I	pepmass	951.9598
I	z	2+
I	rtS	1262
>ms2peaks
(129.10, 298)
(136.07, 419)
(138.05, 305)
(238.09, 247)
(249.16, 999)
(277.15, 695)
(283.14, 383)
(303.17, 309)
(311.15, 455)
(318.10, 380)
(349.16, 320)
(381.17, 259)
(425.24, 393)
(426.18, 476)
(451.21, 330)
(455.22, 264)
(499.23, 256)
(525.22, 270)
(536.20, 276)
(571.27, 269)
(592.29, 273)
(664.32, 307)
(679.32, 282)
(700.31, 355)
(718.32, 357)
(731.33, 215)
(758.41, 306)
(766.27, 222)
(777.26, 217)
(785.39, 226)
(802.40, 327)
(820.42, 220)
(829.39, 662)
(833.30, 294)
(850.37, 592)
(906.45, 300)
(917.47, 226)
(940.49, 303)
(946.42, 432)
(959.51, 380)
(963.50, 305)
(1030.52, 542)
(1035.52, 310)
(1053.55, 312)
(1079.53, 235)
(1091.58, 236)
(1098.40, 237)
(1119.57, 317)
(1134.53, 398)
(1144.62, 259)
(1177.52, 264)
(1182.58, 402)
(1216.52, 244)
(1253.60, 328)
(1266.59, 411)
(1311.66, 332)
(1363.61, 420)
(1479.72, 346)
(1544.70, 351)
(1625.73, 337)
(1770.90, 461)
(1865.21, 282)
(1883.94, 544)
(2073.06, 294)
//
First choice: IYFDSDAKIEECKDLN (very strong, 99%)
Elemental formula: C83H127N19O30S; Calculated mass: 1901.8717 Da; Intensity explained: 36%; Cleavages seen: 9 of 15; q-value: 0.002; Organism: Homo sapiens; Order not shown by the fragments: I1-Y2, D4-A7, C12-D14
Fragment annotation: 592.29 -> y5; 850.37 -> y7; 963.50 -> y8; 1091.58 -> y9; 1479.72 -> y13; 277.15 -> b2; 940.49 -> b8; 1053.55 -> b9; 1182.58 -> b10; 1311.66 -> b11; 829.39 -> b14²⁺; 1770.90 -> b15; 833.30 -> y7-NH3; 946.42 -> y8-NH3; 1144.62 -> y10-H2O; 731.33 -> y13-H2O²⁺; 1035.52 -> b9-H2O; 820.42 -> b14-H2O²⁺; 249.16 -> a2; 426.18 -> int. YFD

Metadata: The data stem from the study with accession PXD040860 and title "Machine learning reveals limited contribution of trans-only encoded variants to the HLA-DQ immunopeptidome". This one is from Homo sapiens. The sample: run type: fraction series; strain: IHW09075; material: HLA-homozygous B lymphoblastoid cells; medium: RPMI with 15% fetal bovine serum and sodium pyruvate; extract: HLA-DQ-bound peptides (SPVL3 antibody affinity eluate); fraction: RP-HPLC fraction 20. These are peptides measured without any protease digest. Source instrument: TripleTOF 5600.